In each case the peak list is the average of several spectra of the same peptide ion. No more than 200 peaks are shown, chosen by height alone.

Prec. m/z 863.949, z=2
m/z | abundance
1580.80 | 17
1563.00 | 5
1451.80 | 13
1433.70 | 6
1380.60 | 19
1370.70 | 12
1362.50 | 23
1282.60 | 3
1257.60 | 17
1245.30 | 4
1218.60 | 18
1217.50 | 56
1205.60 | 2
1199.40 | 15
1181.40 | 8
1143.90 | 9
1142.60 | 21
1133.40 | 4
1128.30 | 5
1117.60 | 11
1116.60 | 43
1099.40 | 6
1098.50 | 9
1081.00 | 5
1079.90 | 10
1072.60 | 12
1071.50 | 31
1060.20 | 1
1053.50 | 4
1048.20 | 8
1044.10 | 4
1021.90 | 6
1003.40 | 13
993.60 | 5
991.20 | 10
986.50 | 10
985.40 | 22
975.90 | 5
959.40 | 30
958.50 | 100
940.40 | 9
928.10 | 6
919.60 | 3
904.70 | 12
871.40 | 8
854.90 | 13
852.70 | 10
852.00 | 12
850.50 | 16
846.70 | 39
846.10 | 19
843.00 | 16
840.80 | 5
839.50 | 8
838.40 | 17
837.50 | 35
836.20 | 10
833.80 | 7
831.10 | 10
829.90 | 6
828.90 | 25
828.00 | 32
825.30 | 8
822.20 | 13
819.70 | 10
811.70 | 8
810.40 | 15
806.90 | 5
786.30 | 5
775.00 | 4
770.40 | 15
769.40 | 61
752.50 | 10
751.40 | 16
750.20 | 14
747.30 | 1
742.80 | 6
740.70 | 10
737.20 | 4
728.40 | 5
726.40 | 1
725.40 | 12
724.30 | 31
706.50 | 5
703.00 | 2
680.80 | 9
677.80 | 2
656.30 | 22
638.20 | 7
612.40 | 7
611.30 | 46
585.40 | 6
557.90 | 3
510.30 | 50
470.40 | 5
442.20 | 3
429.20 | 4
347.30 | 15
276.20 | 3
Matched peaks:
m/z 276.20: y2+
m/z 347.30: y3+
m/z 510.30: y4+
m/z 611.30: y5+
m/z 724.30: y6+
m/z 871.40: y7+
m/z 958.50: y8+
m/z 1071.50: y9+
m/z 1142.60: y10+
m/z 1257.60: y11+
m/z 1370.70: y12+
m/z 470.40: b4+
m/z 585.40: b5+
m/z 656.30: b6+
m/z 769.40: b7+
m/z 1003.40: b9+
m/z 1116.60: b10+
m/z 1217.50: b11+
m/z 1380.60: b12+
m/z 1451.80: b13+
m/z 1580.80: b14+
m/z 706.50: y6-H2O+
m/z 1053.50: y9-H2O+
m/z 638.20: b6-H2O+
m/z 751.40: b7-H2O+
m/z 985.40: b9-H2O+
m/z 1098.50: b10-H2O+
m/z 1433.70: b13-H2O+
m/z 442.20: a4+
m/z 854.90: parent-H2O++
m/z 612.40: y5+ iso1
m/z 725.40: y6+ iso1
m/z 752.50: b7-H2O+ iso1
m/z 770.40: b7+ iso1
m/z 959.40: y8+ iso1
m/z 1072.60: y9+ iso1
m/z 1099.40: b10-H2O+ iso1
m/z 1117.60: b10+ iso1
m/z 1218.60: b11+ iso1
Likeliest peptide: DLQLDAISFLTYAEK (firm)
PTMs: none | Elemental formula: C79H123N17O26 | Bonds covered: 12 of 14 | Protein match: ER membrane protein complex subunit 1 (emc1, O13981) | Position in protein: 158-172 | Order not fixed by the main ion series: D1-Q3

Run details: This one is from Schizosaccharomyces pombe. Precursor fragmentation: CID. Low-resolution MS/MS; allow 0.5 m/z on fragment masses.